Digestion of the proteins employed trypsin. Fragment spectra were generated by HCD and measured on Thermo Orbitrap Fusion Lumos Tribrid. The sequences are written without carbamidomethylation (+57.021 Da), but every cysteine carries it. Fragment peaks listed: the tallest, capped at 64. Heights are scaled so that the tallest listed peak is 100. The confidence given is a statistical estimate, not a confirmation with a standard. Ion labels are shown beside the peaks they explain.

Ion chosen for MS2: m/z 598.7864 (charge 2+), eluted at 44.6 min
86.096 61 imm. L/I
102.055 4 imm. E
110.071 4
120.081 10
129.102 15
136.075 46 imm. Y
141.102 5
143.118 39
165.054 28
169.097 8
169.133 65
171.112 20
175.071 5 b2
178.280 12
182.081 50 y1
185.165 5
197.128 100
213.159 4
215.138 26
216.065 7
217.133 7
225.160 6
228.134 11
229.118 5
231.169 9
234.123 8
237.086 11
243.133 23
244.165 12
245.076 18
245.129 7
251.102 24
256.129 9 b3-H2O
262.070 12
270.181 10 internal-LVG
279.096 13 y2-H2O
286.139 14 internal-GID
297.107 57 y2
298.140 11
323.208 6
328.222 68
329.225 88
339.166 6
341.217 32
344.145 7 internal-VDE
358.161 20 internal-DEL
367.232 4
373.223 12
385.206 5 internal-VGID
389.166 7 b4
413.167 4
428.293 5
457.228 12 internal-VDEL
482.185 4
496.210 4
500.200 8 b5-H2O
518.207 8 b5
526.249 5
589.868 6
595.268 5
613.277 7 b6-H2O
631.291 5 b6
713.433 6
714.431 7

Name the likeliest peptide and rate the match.
SSVDELVGIDY
How sure: secure, 99%
Alternatives: nothing close